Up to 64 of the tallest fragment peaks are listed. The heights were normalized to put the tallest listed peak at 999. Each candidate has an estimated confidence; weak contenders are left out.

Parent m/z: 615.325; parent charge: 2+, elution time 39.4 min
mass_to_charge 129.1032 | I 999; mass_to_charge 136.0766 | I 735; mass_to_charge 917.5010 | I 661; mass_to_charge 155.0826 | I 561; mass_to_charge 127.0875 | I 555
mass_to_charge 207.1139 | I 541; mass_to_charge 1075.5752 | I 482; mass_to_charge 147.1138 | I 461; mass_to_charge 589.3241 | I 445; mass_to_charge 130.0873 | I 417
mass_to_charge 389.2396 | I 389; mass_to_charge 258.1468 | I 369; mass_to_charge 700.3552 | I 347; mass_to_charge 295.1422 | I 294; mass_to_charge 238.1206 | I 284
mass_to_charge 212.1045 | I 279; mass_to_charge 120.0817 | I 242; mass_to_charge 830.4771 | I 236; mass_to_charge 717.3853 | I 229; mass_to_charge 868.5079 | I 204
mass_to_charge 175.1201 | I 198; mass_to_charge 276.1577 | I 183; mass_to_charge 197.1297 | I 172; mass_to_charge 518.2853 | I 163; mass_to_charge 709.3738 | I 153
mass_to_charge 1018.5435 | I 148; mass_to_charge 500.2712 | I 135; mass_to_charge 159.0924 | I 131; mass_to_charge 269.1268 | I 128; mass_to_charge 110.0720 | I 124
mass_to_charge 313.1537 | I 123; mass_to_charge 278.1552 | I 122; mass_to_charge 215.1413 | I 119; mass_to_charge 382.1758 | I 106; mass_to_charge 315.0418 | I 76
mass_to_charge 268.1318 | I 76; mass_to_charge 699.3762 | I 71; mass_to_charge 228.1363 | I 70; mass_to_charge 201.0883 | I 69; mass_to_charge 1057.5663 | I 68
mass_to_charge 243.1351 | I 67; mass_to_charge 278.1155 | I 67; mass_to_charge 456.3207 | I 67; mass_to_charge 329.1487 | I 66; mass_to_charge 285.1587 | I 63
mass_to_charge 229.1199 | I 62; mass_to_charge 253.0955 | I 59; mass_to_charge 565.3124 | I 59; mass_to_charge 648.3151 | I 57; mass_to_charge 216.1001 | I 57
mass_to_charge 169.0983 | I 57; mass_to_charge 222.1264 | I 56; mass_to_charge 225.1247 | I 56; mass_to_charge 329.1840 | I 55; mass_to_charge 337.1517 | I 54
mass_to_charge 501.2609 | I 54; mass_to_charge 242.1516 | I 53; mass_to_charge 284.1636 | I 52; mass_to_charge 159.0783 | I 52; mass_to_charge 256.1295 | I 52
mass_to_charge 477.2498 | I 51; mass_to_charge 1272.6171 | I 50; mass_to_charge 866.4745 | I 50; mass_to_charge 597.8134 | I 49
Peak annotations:
127.0875,a2
129.1032,y1-H2O
130.0873,y1-NH3
147.1138,y1
155.0826,b2
159.0783,internal GT
201.0883,internal AE
212.1045,b3
215.1413,internal EL-CO
225.1247,internal EL-H2O
238.1206,internal PGT-H2O
242.1516,internal LQ
243.1351,internal EL
256.1295,internal PGT
258.1468,y2-H2O
276.1577,y2
285.1587,a4
295.1422,b4-H2O
313.1537,b4
329.1487,internal QAE
329.1840,internal SLQ
382.1758,b5-H2O
389.2396,y3
500.2712,y4-H2O
501.2609,y4-NH3
518.2853,y4
589.3241,y5
699.3762,y6-H2O
700.3552,y6-NH3
717.3853,y6
830.4771,y7
917.5010,y8
1018.5435,y9
1057.5663,y10-H2O
1075.5752,y10
Assignment: GPGTSLQAELEK [0.99]
Mods: none
Species: Homo sapiens
Precursor neutral mass: 1228.635 Da
Stretches of unproven order: G1-P2

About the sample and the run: The sample is from Homo sapiens. Fragmented using HCD.